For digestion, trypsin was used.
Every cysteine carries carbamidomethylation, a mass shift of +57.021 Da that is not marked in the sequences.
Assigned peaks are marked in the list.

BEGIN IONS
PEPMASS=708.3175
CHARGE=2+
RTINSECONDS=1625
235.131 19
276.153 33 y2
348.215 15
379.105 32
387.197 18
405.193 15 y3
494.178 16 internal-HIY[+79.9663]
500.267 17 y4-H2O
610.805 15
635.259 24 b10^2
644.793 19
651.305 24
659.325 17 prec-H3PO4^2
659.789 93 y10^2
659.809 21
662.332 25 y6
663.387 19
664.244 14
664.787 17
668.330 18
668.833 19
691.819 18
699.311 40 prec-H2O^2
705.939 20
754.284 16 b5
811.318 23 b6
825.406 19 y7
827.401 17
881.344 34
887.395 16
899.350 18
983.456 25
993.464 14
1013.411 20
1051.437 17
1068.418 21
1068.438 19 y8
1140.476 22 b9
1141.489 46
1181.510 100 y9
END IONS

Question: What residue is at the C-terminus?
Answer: The residue is lysine (K).

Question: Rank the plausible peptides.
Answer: PHIY[+79.9663]YGSLEEK (prob. 85%) / PHIYY[+79.9663]GSLEEK (prob. 10%)
The peaks do not settle the modification site.